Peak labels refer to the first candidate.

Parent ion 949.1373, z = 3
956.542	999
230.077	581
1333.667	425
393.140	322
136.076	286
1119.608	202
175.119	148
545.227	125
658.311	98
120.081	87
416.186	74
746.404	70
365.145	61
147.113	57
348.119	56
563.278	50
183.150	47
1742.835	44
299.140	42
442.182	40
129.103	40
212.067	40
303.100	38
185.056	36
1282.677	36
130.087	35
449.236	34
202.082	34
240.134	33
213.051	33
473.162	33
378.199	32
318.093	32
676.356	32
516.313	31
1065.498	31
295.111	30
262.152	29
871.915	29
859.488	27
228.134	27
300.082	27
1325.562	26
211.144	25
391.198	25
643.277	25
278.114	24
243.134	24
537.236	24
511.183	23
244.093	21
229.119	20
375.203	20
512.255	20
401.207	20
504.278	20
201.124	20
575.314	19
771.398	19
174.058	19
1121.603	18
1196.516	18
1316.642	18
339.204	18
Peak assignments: y1 = 147.11 | y10 = 1065.50 | y16 = 1742.84 | y16++ = 871.92 | y1-H2O = 129.10 | y1-NH3 = 130.09 | imm F = 120.08 | imm Y = 136.08
Suggested sequence: IGYNPAAVAFVPISGWHGDNMLEASTK
Match confidence: 55%
Competing matches: n/a
Precursor neutral mass: 2844.390 Da

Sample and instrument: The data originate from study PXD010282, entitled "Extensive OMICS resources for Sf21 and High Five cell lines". Species in the dataset: Spodoptera frugiperda and Trichoplusia ni. Recorded for this sample: strain: Sf21; material: cells; extract: tryptic peptides, high pH reversed-phase prefractionated; method: MaxQuant Andromeda peak list, HCD FTMS. enzyme=trypsin. Fragments with a clear isotope pattern were recalculated as singly charged ions.